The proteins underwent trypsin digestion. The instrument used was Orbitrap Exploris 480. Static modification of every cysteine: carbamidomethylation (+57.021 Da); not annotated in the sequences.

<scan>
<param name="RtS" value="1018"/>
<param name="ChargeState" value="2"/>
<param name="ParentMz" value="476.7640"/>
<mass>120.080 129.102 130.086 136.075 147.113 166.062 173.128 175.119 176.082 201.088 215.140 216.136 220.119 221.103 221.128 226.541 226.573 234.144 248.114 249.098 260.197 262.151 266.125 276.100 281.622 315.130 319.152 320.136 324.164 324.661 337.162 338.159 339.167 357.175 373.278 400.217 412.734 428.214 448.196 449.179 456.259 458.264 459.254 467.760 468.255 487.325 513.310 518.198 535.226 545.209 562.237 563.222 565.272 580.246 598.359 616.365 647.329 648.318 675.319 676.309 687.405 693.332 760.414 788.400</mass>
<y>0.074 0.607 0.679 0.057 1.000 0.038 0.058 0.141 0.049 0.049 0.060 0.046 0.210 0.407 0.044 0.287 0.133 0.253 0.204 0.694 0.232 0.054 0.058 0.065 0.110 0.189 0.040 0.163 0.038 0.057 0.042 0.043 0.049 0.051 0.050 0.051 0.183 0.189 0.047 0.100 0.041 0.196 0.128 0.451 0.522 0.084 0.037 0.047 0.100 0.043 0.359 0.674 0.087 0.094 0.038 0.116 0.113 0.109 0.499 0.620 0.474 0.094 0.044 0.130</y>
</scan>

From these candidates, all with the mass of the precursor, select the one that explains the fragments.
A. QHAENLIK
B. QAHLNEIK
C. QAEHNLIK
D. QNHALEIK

Final answer: A, QHAENLIK. Matched fragment ions of the b and y series: 11 for A, 6 for B, 7 for C and 4 for D.

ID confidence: 0.99
Identified fragments: y1-H2O+ = 129.102, y1-NH3+ = 130.086, y1+ = 147.113, internal AE = 201.088, b2-H2O+ = 248.114, b2-NH3+ = 249.098, y2+ = 260.197, b2+ = 266.125, b5-H2O++ = 281.622, internal AEN = 315.130, b3-H2O+ = 319.152, b3-NH3+ = 320.136, b3+ = 337.162, internal ENL-H2O = 339.167, internal ENL = 357.175, y3+ = 373.278, y7++ = 412.734, internal AENL = 428.214, b4-H2O+ = 448.196, b4-NH3+ = 449.179, parent-H2O++ = 467.760, parent-NH3++ = 468.255, y4+ = 487.325, b5-H2O+ = 562.237, b5-NH3+ = 563.222, b5+ = 580.246, y5-H2O+ = 598.359, y5+ = 616.365, b6-H2O+ = 675.319, b6-NH3+ = 676.309, y6+ = 687.405, b6+ = 693.332, b7-H2O+ = 788.400